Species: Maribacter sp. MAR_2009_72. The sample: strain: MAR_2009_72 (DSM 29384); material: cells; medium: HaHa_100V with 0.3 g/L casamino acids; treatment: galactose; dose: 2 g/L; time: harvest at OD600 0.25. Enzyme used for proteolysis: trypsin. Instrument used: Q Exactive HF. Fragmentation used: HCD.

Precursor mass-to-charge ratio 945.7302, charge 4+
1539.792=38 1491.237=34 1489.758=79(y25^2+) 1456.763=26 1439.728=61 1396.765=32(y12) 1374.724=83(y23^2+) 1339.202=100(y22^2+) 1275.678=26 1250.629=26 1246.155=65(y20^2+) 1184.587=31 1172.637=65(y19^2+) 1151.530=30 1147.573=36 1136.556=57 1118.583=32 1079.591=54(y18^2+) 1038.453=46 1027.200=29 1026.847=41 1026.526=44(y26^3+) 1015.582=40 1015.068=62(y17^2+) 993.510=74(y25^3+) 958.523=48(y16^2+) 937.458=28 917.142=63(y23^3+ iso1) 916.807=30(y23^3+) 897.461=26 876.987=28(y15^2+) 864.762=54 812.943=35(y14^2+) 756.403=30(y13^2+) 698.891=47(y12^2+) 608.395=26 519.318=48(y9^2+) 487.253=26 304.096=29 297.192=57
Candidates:
1) LAGMTGTAVTEAGEFWEIYKLDVMEIPTNRPIAR	highly likely
Backbone bonds with an ion: 14 of 33 | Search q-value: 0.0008 | Residues whose order the peaks leave open: L1-A8, T10-E11, G13-E14, V23-E25, I26-R34